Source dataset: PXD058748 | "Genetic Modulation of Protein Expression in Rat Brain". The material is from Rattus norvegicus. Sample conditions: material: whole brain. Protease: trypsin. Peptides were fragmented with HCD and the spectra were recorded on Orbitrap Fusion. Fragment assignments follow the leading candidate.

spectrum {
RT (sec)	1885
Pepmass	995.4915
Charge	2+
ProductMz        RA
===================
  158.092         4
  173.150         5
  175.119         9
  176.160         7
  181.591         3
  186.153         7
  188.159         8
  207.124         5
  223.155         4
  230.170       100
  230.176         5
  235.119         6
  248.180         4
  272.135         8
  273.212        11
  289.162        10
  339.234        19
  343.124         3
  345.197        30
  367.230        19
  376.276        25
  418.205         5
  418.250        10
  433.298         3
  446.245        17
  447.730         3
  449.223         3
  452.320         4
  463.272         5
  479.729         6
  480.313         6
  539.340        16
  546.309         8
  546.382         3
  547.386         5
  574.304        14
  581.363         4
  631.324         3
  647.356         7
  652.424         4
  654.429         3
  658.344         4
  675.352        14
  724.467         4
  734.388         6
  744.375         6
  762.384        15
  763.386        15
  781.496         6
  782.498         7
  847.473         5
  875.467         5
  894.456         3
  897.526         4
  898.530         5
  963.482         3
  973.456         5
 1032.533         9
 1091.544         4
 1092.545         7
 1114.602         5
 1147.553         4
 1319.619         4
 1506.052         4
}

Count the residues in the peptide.
15 residues in total.

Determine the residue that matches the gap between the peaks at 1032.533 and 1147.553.
For a gap of 115.020, the match is aspartate (D), with residue mass 115.027.

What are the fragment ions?
- 175.119: y1 +R
- 289.162: y2 +N
- 418.205: y3 +E
- 1032.533: y9
- 1147.553: y10 +D
- 367.230: b1 +[TMT6plex]-H
- 480.313: b2 +I
- 581.363: b3 +T
- 158.092: y1-NH3
- 272.135: y2-NH3
- 894.456: b6-CH4SO
- 339.234: a1
- 452.320: a2
- 230.170: intact tag

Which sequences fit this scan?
{"[TMT6plex]-HITM[Oxidation]DDLSTALEENR": "99%"}
Probable co-eluting peptide: [TMT6plex]-DTQTSITDSSAIYK[TMT6plex], charge 2, m/z 994.53; its peaks: y1 376.276, b2 446.245, y2 539.340, b3 574.304, y3 652.424, b4 675.352, b5 762.384, b6 875.467, y6 897.526, b8 1091.544